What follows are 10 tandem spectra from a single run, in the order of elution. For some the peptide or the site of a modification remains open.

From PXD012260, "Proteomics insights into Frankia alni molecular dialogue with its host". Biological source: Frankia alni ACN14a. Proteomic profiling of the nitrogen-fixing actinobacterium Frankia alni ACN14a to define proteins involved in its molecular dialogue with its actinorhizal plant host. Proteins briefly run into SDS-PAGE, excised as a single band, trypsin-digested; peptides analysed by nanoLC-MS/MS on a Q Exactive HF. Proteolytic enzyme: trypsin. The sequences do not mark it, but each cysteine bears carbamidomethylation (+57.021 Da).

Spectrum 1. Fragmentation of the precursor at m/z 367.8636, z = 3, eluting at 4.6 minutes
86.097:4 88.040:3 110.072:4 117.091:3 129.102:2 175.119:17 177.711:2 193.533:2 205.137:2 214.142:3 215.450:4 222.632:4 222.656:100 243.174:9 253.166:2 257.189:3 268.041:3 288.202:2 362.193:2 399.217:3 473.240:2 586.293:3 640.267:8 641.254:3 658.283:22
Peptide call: QREEDLRR (favoured)
Measured neutral mass: 1100.569 Da
Ions assigned: 86.097 = imm(L/I) | 88.040 = imm(D) | 175.119 = y1 | 214.142 = y3-NH3++ | 222.656 = y3++ | 362.193 = p-NH3+++ | 640.267 = b5-H2O | 641.254 = b5-NH3 | 658.283 = b5

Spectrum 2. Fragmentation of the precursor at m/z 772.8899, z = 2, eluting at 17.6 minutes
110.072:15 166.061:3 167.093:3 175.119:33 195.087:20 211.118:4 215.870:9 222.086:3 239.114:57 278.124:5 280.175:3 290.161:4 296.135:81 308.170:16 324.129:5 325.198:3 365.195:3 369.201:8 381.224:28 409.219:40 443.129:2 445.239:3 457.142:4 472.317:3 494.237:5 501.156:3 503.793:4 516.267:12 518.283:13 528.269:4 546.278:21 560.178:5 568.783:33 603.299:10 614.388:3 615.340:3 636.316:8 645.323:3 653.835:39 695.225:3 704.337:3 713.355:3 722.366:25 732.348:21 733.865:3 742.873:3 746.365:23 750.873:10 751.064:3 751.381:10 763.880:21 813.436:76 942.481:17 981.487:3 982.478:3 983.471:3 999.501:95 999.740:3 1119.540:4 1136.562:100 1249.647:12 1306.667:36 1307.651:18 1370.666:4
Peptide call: THGIHGEPTVFGHR (secure)
Mods: none | Precursor mass error: +0.5 ppm | Measured neutral mass: 1543.765 Da
Ions assigned: 110.072 = imm(H) | 167.093 = int. HG-CO | 175.119 = y1 | 195.087 = int. HG | 211.118 = a2 | 239.114 = b2 | 278.124 = b3-H2O | 296.135 = b3 | 308.170 = int. HGI | 324.129 = int. HGE | 365.195 = int. GIHG | 369.201 = y3 | 381.224 = a4 | 409.219 = b4 | 516.267 = y4 | 518.283 = a5 | 528.269 = b5-H2O | 546.278 = b5 | 568.783 = y10++ | 603.299 = b6 | 615.340 = y5 | 645.323 = y12-NH3++ | 653.835 = y12++ | 713.355 = y13-H2O++ | 722.366 = y13++ | 732.348 = b7 | 763.880 = p-H2O++ | 813.436 = y7 | 942.481 = y8 | 981.487 = y9-H2O | 982.478 = y9-NH3 | 999.501 = y9 | 1119.540 = y10-NH3 | 1136.562 = y10 | 1249.647 = y11 | 1306.667 = y12 | 1370.666 = b13

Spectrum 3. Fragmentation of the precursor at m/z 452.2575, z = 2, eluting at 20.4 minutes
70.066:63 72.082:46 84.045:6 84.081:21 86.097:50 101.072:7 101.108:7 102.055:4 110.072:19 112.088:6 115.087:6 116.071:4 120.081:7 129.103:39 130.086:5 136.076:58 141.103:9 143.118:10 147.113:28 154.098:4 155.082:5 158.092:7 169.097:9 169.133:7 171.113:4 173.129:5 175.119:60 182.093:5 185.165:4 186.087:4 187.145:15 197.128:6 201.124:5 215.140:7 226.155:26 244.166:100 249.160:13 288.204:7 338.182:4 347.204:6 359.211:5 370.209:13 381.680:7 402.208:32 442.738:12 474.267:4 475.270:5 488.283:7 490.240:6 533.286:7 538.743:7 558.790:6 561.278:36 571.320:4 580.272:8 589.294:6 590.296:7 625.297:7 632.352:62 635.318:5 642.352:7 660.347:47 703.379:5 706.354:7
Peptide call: RGEFAVPK (secure)
Mods: none | Precursor mass error: +3.4 ppm | Measured neutral mass: 902.500 Da
Ions assigned: 70.066 = imm(P) | 72.082 = imm(V) | 84.045 = imm(E-H2O) | 84.081 = imm(K-NH3) | 101.108 = imm(K) | 102.055 = imm(E) | 112.088 = imm(R-NH3) | 120.081 = imm(F) | 129.103 = y1-H2O | 130.086 = y1-NH3 | 147.113 = y1 | 226.155 = y2-H2O | 244.166 = y2 | 490.240 = b4 | 533.286 = a5 | 561.278 = b5 | 632.352 = a6 | 660.347 = b6

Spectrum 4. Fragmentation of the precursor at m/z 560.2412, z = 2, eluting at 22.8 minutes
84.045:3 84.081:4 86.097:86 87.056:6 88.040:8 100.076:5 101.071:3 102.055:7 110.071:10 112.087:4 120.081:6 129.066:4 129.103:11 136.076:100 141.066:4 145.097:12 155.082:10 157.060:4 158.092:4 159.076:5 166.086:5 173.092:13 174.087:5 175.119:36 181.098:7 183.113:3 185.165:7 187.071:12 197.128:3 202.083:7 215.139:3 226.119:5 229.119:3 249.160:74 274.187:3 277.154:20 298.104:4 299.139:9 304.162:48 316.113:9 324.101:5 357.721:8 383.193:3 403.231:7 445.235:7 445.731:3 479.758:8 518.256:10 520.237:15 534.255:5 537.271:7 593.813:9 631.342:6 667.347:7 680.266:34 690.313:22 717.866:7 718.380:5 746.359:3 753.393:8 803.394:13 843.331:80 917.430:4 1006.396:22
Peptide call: IYYCTDER (secure)
Mods: only the fixed ones | Precursor mass error: -2.2 ppm | Measured neutral mass: 1118.468 Da
Ions assigned: 84.045 = imm(E-H2O) | 86.097 = imm(L/I) | 88.040 = imm(D) | 102.055 = imm(E) | 112.087 = imm(R-NH3) | 136.076 = imm(Y) | 158.092 = y1-NH3 | 175.119 = y1 | 249.160 = a2 | 277.154 = b2 | 304.162 = y2 | 324.101 = int. YC | 520.237 = y4 | 680.266 = y5 | 843.331 = y6 | 1006.396 = y7

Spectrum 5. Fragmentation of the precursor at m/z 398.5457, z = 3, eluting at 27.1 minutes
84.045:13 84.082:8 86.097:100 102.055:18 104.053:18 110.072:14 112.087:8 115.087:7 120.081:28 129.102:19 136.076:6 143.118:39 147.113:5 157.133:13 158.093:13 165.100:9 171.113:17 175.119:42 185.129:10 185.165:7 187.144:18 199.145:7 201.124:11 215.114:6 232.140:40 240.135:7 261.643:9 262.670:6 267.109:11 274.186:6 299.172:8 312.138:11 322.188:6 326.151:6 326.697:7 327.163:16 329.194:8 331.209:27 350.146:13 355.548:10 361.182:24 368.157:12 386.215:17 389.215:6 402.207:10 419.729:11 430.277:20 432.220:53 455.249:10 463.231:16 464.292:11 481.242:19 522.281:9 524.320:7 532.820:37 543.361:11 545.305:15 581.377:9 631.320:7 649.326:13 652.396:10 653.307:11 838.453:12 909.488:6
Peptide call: EHTLPALAEGR (secure)
Mods: none | Precursor mass error: -4.0 ppm | Measured neutral mass: 1192.615 Da
Ions assigned: 84.045 = imm(E-H2O) | 86.097 = imm(L/I) | 102.055 = a1 | 110.072 = imm(H) | 112.087 = imm(R-NH3) | 157.133 = int. AL-CO | 158.093 = y1-NH3 | 175.119 = y1 | 185.129 = int. AL | 215.114 = y2-NH3 | 232.140 = y2 | 267.109 = b2 | 350.146 = b3-H2O | 361.182 = y3 | 368.157 = b3 | 432.220 = y4 | 463.231 = b4-H2O | 481.242 = b4 | 545.305 = y5 | 631.320 = b6-H2O | 649.326 = b6

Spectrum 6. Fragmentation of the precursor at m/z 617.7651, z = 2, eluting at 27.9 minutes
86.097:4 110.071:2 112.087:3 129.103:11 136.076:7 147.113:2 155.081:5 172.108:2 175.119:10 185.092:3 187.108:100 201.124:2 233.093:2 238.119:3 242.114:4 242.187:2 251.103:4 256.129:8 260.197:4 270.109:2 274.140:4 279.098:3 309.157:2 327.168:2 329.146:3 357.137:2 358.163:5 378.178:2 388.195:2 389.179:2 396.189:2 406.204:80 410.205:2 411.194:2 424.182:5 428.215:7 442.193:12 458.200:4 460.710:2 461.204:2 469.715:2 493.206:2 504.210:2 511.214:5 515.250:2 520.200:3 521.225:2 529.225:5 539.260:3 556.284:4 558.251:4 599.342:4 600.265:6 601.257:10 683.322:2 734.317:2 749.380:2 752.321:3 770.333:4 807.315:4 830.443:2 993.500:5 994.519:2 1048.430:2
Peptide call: YDPGTADSPGSPA (probable)
Mods: none | Precursor mass error: +0.6 ppm | Measured neutral mass: 1233.516 Da
Ions assigned: 136.076 = imm(Y) | 187.108 = y2 | 242.114 = int. SPG | 251.103 = a2 | 256.129 = y3-H2O | 270.109 = int. DPG | 274.140 = y3 | 279.098 = b2 | 327.168 = int. PGTA | 329.146 = int. SPGS | 410.205 = y5-H2O | 428.215 = y5 | 442.193 = int. PGTAD | 515.250 = y6 | 529.225 = int. PGTADS | 807.315 = b8 | 1048.430 = b11

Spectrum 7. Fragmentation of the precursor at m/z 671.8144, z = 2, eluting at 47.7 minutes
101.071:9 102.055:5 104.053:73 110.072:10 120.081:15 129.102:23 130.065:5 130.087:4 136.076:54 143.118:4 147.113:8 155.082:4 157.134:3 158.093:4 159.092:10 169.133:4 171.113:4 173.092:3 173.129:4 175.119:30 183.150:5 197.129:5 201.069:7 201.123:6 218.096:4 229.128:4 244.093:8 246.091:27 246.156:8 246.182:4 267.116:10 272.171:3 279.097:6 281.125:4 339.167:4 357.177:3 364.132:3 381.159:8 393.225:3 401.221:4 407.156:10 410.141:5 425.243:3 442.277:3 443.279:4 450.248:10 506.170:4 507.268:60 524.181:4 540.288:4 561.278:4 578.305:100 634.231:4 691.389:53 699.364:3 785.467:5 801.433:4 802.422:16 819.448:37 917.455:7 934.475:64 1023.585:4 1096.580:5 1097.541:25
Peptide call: GGMYDQLAGGFAR (secure)
Mods: none | Precursor mass error: +0.5 ppm | Measured neutral mass: 1341.614 Da
Ions assigned: 101.071 = imm(Q) | 104.053 = imm(M) | 120.081 = imm(F) | 136.076 = imm(Y) | 158.093 = y1-NH3 | 175.119 = y1 | 218.096 = a3 | 229.128 = y2-NH3 | 244.093 = int. DQ | 246.091 = b3 | 246.156 = y2 | 279.097 = int. YD | 357.177 = int. DQL | 393.225 = y3 | 407.156 = int. YDQ | 410.141 = int. MYD | 450.248 = y4 | 506.170 = b5-H2O | 507.268 = y5 | 524.181 = b5 | 561.278 = y6-NH3 | 578.305 = y6 | 634.231 = b6-H2O | 691.389 = y7 | 802.422 = y8-NH3 | 819.448 = y8 | 917.455 = y9-NH3 | 934.475 = y9 | 1097.541 = y10

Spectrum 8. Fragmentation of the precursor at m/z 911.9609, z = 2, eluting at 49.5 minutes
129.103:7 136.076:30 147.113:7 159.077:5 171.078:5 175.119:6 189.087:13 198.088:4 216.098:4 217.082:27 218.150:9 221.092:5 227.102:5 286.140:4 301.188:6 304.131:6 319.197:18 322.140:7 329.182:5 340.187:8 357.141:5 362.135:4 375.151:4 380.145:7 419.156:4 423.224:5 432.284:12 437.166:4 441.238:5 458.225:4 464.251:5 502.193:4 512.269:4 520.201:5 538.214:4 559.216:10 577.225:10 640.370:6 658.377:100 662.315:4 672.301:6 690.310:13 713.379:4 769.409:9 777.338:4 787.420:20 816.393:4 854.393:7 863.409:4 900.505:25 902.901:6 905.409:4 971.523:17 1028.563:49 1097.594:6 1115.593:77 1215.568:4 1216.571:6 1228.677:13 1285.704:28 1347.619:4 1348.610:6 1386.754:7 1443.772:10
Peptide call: SEYGTGLSGALEPELTAK (secure)
Mods: none | Precursor mass error: +4.2 ppm | Measured neutral mass: 1821.907 Da
Ions assigned: 129.103 = y1-H2O | 136.076 = imm(Y) | 147.113 = y1 | 159.077 = int. GT | 189.087 = a2 | 198.088 = int. GTG-H2O | 216.098 = int. GTG | 217.082 = b2 | 218.150 = y2 | 221.092 = int. YG | 227.102 = int. EP | 301.188 = y3-H2O | 304.131 = int. YGT-H2O | 319.197 = y3 | 322.140 = int. YGT | 329.182 = int. GTGL | 340.187 = int. LEP | 362.135 = b3-H2O | 380.145 = b3 | 419.156 = b4-H2O | 432.284 = y4 | 437.166 = b4 | 512.269 = int. PELTA | 520.201 = b5-H2O | 538.214 = b5 | 577.225 = b6-H2O | 640.370 = y6-H2O | 658.377 = y6 | 690.310 = b7-H2O | 713.379 = y15-H2O++ | 769.409 = y7-H2O | 777.338 = b8-H2O | 787.420 = y7 | 900.505 = y8 | 905.409 = b10-H2O | 1028.563 = y10 | 1097.594 = y11-H2O | 1115.593 = y11 | 1228.677 = y12 | 1285.704 = y13 | 1386.754 = y14 | 1443.772 = y15

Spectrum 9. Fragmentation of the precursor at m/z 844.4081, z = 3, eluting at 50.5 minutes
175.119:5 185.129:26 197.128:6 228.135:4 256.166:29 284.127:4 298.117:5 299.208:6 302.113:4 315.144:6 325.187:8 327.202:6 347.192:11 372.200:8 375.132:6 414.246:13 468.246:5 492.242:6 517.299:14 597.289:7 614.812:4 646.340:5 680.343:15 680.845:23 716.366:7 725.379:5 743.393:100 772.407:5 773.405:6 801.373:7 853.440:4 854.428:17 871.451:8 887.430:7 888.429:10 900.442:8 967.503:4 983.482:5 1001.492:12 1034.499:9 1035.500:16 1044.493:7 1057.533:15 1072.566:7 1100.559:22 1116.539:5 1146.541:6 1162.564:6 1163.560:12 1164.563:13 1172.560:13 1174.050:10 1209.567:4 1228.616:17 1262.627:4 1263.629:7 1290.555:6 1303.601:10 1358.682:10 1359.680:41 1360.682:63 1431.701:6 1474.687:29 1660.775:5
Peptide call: LADDETRVTVQMDWQPEGLAEK (secure)
Mods: none | Precursor mass error: +0.6 ppm | Measured neutral mass: 2530.202 Da
Ions assigned: 185.129 = b2 | 228.135 = int. VQ | 302.113 = int. DW | 315.144 = int. WQ | 347.192 = y3 | 372.200 = y7++ | 375.132 = int. QMD | 468.246 = int. PEGLA | 492.242 = b9-H2O++ | 517.299 = y5 | 597.289 = int. PEGLAE | 614.812 = b11++ | 646.340 = y6 | 725.379 = y7-H2O | 743.393 = y7 | 801.373 = b7 | 853.440 = y8-H2O | 854.428 = y8-NH3 | 871.451 = y8 | 900.442 = b8 | 983.482 = b9-H2O | 1001.492 = b9 | 1057.533 = y9 | 1072.566 = a10 | 1100.559 = b10 | 1116.539 = y19++ | 1172.560 = y10 | 1174.050 = y20++ | 1209.567 = y21++ | 1228.616 = b11 | 1303.601 = y11 | 1474.687 = b13 | 1660.775 = b14

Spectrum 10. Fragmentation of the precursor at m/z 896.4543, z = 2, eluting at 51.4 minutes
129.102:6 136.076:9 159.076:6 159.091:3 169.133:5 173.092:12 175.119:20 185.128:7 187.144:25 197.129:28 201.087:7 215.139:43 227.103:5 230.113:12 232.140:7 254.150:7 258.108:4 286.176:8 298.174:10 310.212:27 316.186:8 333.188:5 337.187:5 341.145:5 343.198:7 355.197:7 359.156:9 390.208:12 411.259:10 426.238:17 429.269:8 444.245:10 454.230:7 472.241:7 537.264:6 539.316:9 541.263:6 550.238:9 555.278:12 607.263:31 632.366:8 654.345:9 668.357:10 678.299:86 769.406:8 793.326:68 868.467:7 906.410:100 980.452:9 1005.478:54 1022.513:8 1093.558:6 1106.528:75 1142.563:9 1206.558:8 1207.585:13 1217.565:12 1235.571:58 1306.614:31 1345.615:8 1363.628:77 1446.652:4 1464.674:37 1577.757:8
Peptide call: LTLTGAETVLDAGCGTGR (probable)
Mods: only the fixed ones | Precursor mass error: +6.0 ppm | Measured neutral mass: 1790.894 Da
Ions assigned: 159.076 = int. TG | 173.092 = int. AE-CO | 175.119 = y1 | 187.144 = a2 | 197.129 = b2-H2O | 201.087 = int. AE | 215.139 = b2 | 230.113 = int. TGA | 232.140 = y2 | 258.108 = int. GAE | 298.174 = int. TLT-H2O | 310.212 = b3-H2O | 316.186 = int. TLT | 333.188 = y3 | 343.198 = int. LTGA | 359.156 = int. TGAE | 390.208 = y4 | 411.259 = b4-H2O | 429.269 = b4 | 539.316 = b6-H2O | 550.238 = y5 | 607.263 = y6 | 668.357 = b7-H2O | 678.299 = y7 | 769.406 = b8-H2O | 793.326 = y8 | 906.410 = y9 | 1005.478 = y10 | 1106.528 = y11 | 1217.565 = y12-H2O | 1235.571 = y12 | 1306.614 = y13 | 1345.615 = y14-H2O | 1363.628 = y14 | 1446.652 = y15-H2O | 1464.674 = y15 | 1577.757 = y16